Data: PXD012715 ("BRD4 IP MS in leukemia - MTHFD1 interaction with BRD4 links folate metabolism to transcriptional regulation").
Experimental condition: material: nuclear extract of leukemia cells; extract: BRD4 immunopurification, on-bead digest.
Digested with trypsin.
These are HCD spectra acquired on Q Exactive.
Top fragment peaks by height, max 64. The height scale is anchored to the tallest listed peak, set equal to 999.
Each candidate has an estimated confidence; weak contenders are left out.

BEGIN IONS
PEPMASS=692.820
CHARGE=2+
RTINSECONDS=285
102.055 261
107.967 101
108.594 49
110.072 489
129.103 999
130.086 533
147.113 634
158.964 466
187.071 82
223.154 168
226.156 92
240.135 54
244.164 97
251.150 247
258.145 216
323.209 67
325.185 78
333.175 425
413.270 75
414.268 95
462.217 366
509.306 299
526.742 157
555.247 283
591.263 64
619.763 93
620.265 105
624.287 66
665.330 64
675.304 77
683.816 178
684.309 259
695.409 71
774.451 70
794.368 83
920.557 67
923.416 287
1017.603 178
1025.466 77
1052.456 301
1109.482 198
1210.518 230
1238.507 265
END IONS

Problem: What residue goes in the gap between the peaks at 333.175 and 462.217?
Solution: The interval measures 129.042 and matches glutamate (E), residue mass 129.043.

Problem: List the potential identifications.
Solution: HLREEEEEGEK, probability 0.99

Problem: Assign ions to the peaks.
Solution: 102.055 is Imm-E, 110.072 is Imm-H, 129.103 is y1-H2O, 130.086 is y1-NH3, 147.113 is y1, 187.071 is EG internal, 223.154 is a2, 251.150 is b2, 258.145 is y2-H2O, 333.175 is y3, 462.217 is y4, 526.742 is b8^2+, 555.247 is b9^2+, 591.263 is y5, 619.763 is b10^2+, 620.265 is b10^2+ iso1, 624.287 is y10^2+, 665.330 is b5, 683.816 is p-H2O^2+, 684.309 is p-NH3^2+, 794.368 is b6, 923.416 is b7, 1052.456 is b8, 1109.482 is b9, 1238.507 is b10

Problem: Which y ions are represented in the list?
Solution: y1, y3, y4, y5 and y10.

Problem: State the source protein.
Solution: Coiled-coil domain-containing protein 12 (CCDC12, Q8WUD4), residues 43 to 53.

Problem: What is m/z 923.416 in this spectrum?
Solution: mz=923.416; ion=b7; description=the first 7 residues (HLREEEE), charge 1+